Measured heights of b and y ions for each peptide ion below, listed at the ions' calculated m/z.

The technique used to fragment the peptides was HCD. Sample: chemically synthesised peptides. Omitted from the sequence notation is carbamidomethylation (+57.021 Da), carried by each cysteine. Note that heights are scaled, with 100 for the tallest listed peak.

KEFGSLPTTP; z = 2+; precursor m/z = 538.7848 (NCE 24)
• x = 116.071; rel = 92; annotation = y1
• x = 217.118; rel = 20; annotation = y2
• x = 415.219; rel = 16; annotation = y4
• x = 481.253; rel = 6; annotation = b9++
• x = 662.351; rel = 35; annotation = b6
• x = 860.451; rel = 24; annotation = b8
• x = 961.499; rel = 100; annotation = b9

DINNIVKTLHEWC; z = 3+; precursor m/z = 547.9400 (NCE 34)
• x = 179.048; rel = 100; annotation = y1
• x = 229.118; rel = 87; annotation = b2
• x = 343.161; rel = 6; annotation = b3
• x = 365.128; rel = 57; annotation = y2
• x = 457.204; rel = 11; annotation = b4
• x = 487.232; rel = 11; annotation = y7++
• x = 494.170; rel = 5; annotation = y3
• x = 536.766; rel = 10; annotation = y8++
• x = 570.288; rel = 9; annotation = b5
• x = 574.825; rel = 6; annotation = b10++
• x = 593.308; rel = 8; annotation = y9++
• x = 631.229; rel = 31; annotation = y4
• x = 639.346; rel = 78; annotation = b11++
• x = 650.329; rel = 17; annotation = y10++
• x = 707.351; rel = 62; annotation = y11++
• x = 744.313; rel = 11; annotation = y5
• x = 845.361; rel = 27; annotation = y6
• x = 973.456; rel = 39; annotation = y7
• x = 1011.583; rel = 3; annotation = b9
• x = 1072.524; rel = 46; annotation = y8
• x = 1185.609; rel = 9; annotation = y9

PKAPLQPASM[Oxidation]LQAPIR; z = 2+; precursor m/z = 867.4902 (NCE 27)
• x = 175.119; rel = 4; annotation = y1
• x = 226.155; rel = 25; annotation = b2
• x = 297.192; rel = 36; annotation = b3
• x = 385.256; rel = 9; annotation = y3
• x = 456.293; rel = 6; annotation = y4
• x = 507.329; rel = 4; annotation = b5
• x = 550.300; rel = 5; annotation = y10++
• x = 584.352; rel = 4; annotation = y5
• x = 614.329; rel = 4; annotation = y11++
• x = 635.388; rel = 34; annotation = b6
• x = 697.436; rel = 3; annotation = y6
• x = 719.398; rel = 65; annotation = y13++
• x = 754.916; rel = 31; annotation = y14++
• x = 803.477; rel = 2; annotation = b8
• x = 818.964; rel = 7; annotation = y15++
• x = 844.471; rel = 3; annotation = y7
• x = 931.503; rel = 4; annotation = y8
• x = 1002.540; rel = 2; annotation = y9
• x = 1099.593; rel = 100; annotation = y10
• x = 1227.651; rel = 12; annotation = y11
• x = 1278.688; rel = 2; annotation = b12
• x = 1340.735; rel = 2; annotation = y12
• x = 1349.725; rel = 2; annotation = b13
• x = 1437.788; rel = 42; annotation = y13
• x = 1508.825; rel = 12; annotation = y14
• x = 1559.861; rel = 1; annotation = b15

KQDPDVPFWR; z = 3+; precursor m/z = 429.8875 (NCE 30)
• x = 175.119; rel = 25; annotation = y1
• x = 257.161; rel = 3; annotation = b2
• x = 303.163; rel = 42; annotation = y4++
• x = 361.198; rel = 20; annotation = y2
• x = 372.188; rel = 19; annotation = b3
• x = 464.232; rel = 2; annotation = b8++
• x = 469.241; rel = 5; annotation = b4
• x = 508.267; rel = 44; annotation = y3
• x = 584.267; rel = 72; annotation = b5
• x = 605.319; rel = 100; annotation = y4
• x = 683.336; rel = 15; annotation = b6
• x = 704.388; rel = 1; annotation = y5

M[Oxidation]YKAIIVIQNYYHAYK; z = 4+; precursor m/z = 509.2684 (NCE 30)
• x = 147.113; rel = 22; annotation = y1
• x = 310.176; rel = 16; annotation = y2
• x = 311.106; rel = 7; annotation = b2
• x = 341.171; rel = 1; annotation = y5++
• x = 368.707; rel = 5; annotation = b6++
• x = 381.213; rel = 21; annotation = y3
• x = 400.533; rel = 5; annotation = y9+++
• x = 418.241; rel = 2; annotation = b7++
• x = 422.703; rel = 3; annotation = y6++
• x = 439.201; rel = 9; annotation = b3
• x = 479.725; rel = 12; annotation = y7++
• x = 508.945; rel = 6; annotation = y12+++
• x = 510.238; rel = 39; annotation = b4
• x = 518.272; rel = 21; annotation = y4
• x = 543.754; rel = 32; annotation = y8++
• x = 600.296; rel = 45; annotation = y9++
• x = 623.322; rel = 100; annotation = b5
• x = 649.830; rel = 23; annotation = y10++
• x = 677.365; rel = 2; annotation = b11++
• x = 681.336; rel = 25; annotation = y5
• x = 706.372; rel = 8; annotation = y11++
• x = 736.406; rel = 65; annotation = b6
• x = 835.475; rel = 24; annotation = b7
• x = 844.399; rel = 19; annotation = y6
• x = 958.442; rel = 55; annotation = y7
• x = 1086.500; rel = 24; annotation = y8
• x = 1199.584; rel = 5; annotation = y9

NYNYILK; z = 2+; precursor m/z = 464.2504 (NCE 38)
• x = 147.113; rel = 100; annotation = y1
• x = 260.197; rel = 65; annotation = y2
• x = 278.114; rel = 61; annotation = b2
• x = 373.281; rel = 15; annotation = y3
• x = 392.156; rel = 5; annotation = b3
• x = 536.344; rel = 15; annotation = y4
• x = 650.387; rel = 12; annotation = y5
• x = 813.451; rel = 6; annotation = y6

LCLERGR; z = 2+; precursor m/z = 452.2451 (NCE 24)
• x = 175.119; rel = 30; annotation = y1
• x = 232.140; rel = 25; annotation = y2
• x = 259.146; rel = 4; annotation = y4++
• x = 274.122; rel = 100; annotation = b2
• x = 315.688; rel = 28; annotation = y5++
• x = 387.206; rel = 7; annotation = b3
• x = 388.242; rel = 72; annotation = y3
• x = 395.703; rel = 74; annotation = y6++
• x = 516.249; rel = 25; annotation = b4
• x = 517.284; rel = 13; annotation = y4
• x = 630.368; rel = 32; annotation = y5
• x = 672.350; rel = 9; annotation = b5
• x = 729.371; rel = 21; annotation = b6
• x = 790.399; rel = 12; annotation = y6

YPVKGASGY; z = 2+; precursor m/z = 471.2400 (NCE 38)
• x = 182.081; rel = 100; annotation = y1
• x = 239.103; rel = 44; annotation = y2
• x = 261.123; rel = 21; annotation = b2
• x = 273.158; rel = 1; annotation = b5++
• x = 308.676; rel = 1; annotation = b6++
• x = 326.135; rel = 13; annotation = y3
• x = 341.182; rel = 1; annotation = y7++
• x = 360.192; rel = 4; annotation = b3
• x = 380.703; rel = 5; annotation = b8++
• x = 389.708; rel = 61; annotation = y8++
• x = 397.172; rel = 2; annotation = y4
• x = 454.193; rel = 7; annotation = y5
• x = 488.287; rel = 2; annotation = b4
• x = 545.308; rel = 2; annotation = b5
• x = 582.288; rel = 90; annotation = y6
• x = 616.345; rel = 4; annotation = b6
• x = 681.357; rel = 55; annotation = y7
• x = 703.377; rel = 2; annotation = b7
• x = 760.399; rel = 9; annotation = b8
• x = 778.409; rel = 36; annotation = y8

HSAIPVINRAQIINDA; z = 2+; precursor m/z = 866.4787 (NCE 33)
• x = 225.098; rel = 46; annotation = b2
• x = 296.135; rel = 55; annotation = b3
• x = 409.219; rel = 45; annotation = b4
• x = 594.336; rel = 4; annotation = b11++
• x = 650.878; rel = 6; annotation = b12++
• x = 821.955; rel = 5; annotation = b15++
• x = 1127.617; rel = 5; annotation = y10
• x = 1226.685; rel = 4; annotation = y11
• x = 1323.738; rel = 100; annotation = y12
• x = 1436.822; rel = 8; annotation = y13
• x = 1507.859; rel = 11; annotation = y14
• x = 1594.891; rel = 10; annotation = y15

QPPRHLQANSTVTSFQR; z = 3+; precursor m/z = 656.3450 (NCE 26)
• x = 175.119; rel = 9; annotation = y1
• x = 226.119; rel = 3; annotation = b2
• x = 365.211; rel = 4; annotation = b6++
• x = 450.246; rel = 4; annotation = y3
• x = 464.759; rel = 3; annotation = b8++
• x = 537.278; rel = 19; annotation = y4
• x = 565.297; rel = 3; annotation = b10++
• x = 615.821; rel = 4; annotation = b11++
• x = 616.331; rel = 3; annotation = b5
• x = 619.810; rel = 3; annotation = y11++
• x = 638.326; rel = 100; annotation = y5
• x = 665.355; rel = 8; annotation = b12++
• x = 729.415; rel = 3; annotation = b6
• x = 737.394; rel = 46; annotation = y6
• x = 744.881; rel = 3; annotation = y13++
• x = 838.442; rel = 38; annotation = y7
• x = 871.458; rel = 72; annotation = y15++
• x = 919.985; rel = 8; annotation = y16++
• x = 925.474; rel = 32; annotation = y8
• x = 928.511; rel = 3; annotation = b8
• x = 1039.517; rel = 28; annotation = y9
• x = 1110.554; rel = 27; annotation = y10
• x = 1238.612; rel = 3; annotation = y11

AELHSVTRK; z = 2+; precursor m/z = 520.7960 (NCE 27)
• x = 147.113; rel = 23; annotation = y1
• x = 201.087; rel = 28; annotation = b2
• x = 314.171; rel = 8; annotation = b3
• x = 364.214; rel = 80; annotation = y6++
• x = 404.262; rel = 8; annotation = y3
• x = 420.756; rel = 100; annotation = y7++
• x = 447.743; rel = 26; annotation = b8++
• x = 451.230; rel = 29; annotation = b4
• x = 485.277; rel = 14; annotation = y8++
• x = 503.330; rel = 15; annotation = y4
• x = 538.262; rel = 8; annotation = b5
• x = 590.362; rel = 75; annotation = y5
• x = 637.330; rel = 6; annotation = b6
• x = 727.421; rel = 44; annotation = y6
• x = 840.505; rel = 14; annotation = y7
• x = 894.479; rel = 7; annotation = b8

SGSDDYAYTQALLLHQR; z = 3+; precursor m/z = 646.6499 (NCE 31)
• x = 145.061; rel = 56; annotation = b2
• x = 175.119; rel = 18; annotation = y1
• x = 220.622; rel = 4; annotation = y3++
• x = 232.093; rel = 23; annotation = b3
• x = 303.178; rel = 27; annotation = y2
• x = 333.706; rel = 6; annotation = y5++
• x = 347.120; rel = 18; annotation = b4
• x = 390.248; rel = 6; annotation = y6++
• x = 425.767; rel = 5; annotation = y7++
• x = 440.236; rel = 60; annotation = y3
• x = 462.147; rel = 21; annotation = b5
• x = 489.796; rel = 8; annotation = y8++
• x = 540.320; rel = 43; annotation = y9++
• x = 553.320; rel = 68; annotation = y4
• x = 621.851; rel = 63; annotation = y10++
• x = 657.370; rel = 100; annotation = y11++
• x = 666.405; rel = 60; annotation = y5
• x = 696.247; rel = 5; annotation = b7
• x = 738.902; rel = 47; annotation = y12++
• x = 779.489; rel = 48; annotation = y6
• x = 796.415; rel = 43; annotation = y13++
• x = 850.526; rel = 49; annotation = y7
• x = 853.928; rel = 35; annotation = y14++
• x = 897.444; rel = 26; annotation = y15++
• x = 978.584; rel = 28; annotation = y8
• x = 1079.632; rel = 29; annotation = y9
• x = 1242.695; rel = 14; annotation = y10
• x = 1313.732; rel = 6; annotation = y11

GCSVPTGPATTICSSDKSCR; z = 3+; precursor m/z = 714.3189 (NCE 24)
• x = 218.059; rel = 6; annotation = b2
• x = 305.091; rel = 7; annotation = b3
• x = 404.160; rel = 3; annotation = b4
• x = 550.277; rel = 1; annotation = y4
• x = 659.282; rel = 1; annotation = b7
• x = 741.837; rel = 3; annotation = y13++
• x = 770.348; rel = 5; annotation = y14++
• x = 820.872; rel = 3; annotation = y15++
• x = 860.387; rel = 3; annotation = b17++
• x = 869.398; rel = 100; annotation = y16++
• x = 918.933; rel = 3; annotation = y17++
• x = 962.449; rel = 7; annotation = y18++
• x = 999.398; rel = 1; annotation = y8
• x = 1213.530; rel = 1; annotation = y10
• x = 1314.578; rel = 1; annotation = y11